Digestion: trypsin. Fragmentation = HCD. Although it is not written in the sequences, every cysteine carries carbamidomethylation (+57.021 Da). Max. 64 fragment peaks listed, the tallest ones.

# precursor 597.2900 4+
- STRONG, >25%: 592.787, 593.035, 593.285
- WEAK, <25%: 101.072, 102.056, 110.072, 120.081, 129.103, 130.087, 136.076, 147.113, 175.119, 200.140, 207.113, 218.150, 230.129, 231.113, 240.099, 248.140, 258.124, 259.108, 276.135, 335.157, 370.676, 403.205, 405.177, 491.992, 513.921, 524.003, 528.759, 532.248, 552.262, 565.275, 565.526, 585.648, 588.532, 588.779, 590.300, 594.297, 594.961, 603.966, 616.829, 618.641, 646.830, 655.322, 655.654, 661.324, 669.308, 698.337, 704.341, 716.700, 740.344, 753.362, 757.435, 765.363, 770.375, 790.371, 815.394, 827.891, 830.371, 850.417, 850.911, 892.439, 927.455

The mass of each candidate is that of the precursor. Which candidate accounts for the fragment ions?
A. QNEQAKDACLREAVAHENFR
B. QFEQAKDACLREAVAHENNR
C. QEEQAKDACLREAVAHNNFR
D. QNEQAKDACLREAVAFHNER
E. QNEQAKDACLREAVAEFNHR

(B)
The matched b and y ions number 3 for A, 19 for B, 4 for C, 2 for D and 2 for E.

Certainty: 99%
Peak annotations: 175.119 = y1, 403.205 = y3, 532.248 = y4, 669.308 = y5, 335.157 = y5^2, 740.344 = y6, 370.676 = y6^2, 770.375 = y13^2, 513.921 = y13^3, 827.891 = y14^2, 552.262 = y14^3, 594.961 = y15^3, 927.455 = y16^2, 618.641 = y16^3, 661.324 = y17^3, 704.341 = y18^3, 753.362 = y19^3, 565.275 = y19^4, 276.135 = b2, 405.177 = b3, 892.439 = y8-H2O, 258.124 = b2-H2O, 259.108 = b2-NH3, 830.371 = b7-NH3, 765.363 = b13-H2O^2, 815.394 = b14-NH3^2, 850.417 = b15-H2O^2, 850.911 = b15-NH3^2, 101.072 = a1, 248.140 = a2, 592.787 = prec-H2O^4, 593.035 = prec-NH3^4, 200.140 = int. AK, 102.056 = imm. E, 110.072 = imm. H, 120.081 = imm. F, 565.526 = y19^4 M+1, 593.285 = prec-NH3^4 M+1